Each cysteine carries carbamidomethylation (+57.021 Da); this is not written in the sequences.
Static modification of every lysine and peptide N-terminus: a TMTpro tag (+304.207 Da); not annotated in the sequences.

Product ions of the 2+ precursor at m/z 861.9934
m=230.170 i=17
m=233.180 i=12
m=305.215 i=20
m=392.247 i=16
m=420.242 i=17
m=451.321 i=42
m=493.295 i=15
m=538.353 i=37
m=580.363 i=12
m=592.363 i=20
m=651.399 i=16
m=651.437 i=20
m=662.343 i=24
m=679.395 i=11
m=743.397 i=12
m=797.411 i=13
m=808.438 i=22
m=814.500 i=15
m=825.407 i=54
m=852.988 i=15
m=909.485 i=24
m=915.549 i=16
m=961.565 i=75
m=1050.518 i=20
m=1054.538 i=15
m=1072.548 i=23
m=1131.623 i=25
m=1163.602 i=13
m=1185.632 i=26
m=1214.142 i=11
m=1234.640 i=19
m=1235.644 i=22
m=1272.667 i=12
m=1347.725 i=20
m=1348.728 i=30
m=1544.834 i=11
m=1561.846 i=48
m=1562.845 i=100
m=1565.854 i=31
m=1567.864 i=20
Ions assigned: 451.321 is y1 +K | 538.353 is y2 +S | 651.437 is y3 +L | 814.500 is y4 +Y | 915.549 is y5 +T | 1131.623 is y7 +SE | 392.247 is b1 +S | 493.295 is b2 +T | 592.363 is b3 +V | 679.395 is b4 +S | 808.438 is b5 +E | 909.485 is b6 +T | 1072.548 is b7 +Y | 1185.632 is b8 +L | 1272.667 is b9 +S | 1054.538 is b7-H2O | 651.399 is a4 | 852.988 is precursor-H2O^2+ | 305.215 is tag ion
Potential peptides:
1. STVSETYLSK 99%
PTMs: only the fixed ones
Elemental formula: C64[13C]14H129N13[15N]4O25
Theoretical neutral mass: 1721.9697 Da
Backbone bonds with an ion: 9 of 9
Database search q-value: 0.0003
Source protein: SLIT-ROBO Rho GTPase-activating protein 1 (Srgap1, Q91Z69)
Residues: 413-422
Organism: Mus musculus
Stretches of unproven order: none

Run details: Material from Mus musculus was analysed. Sample conditions: extract: streptavidin-enriched biotinylated proteins; fraction: fraction 6. Digestion: trypsin. These are HCD spectra.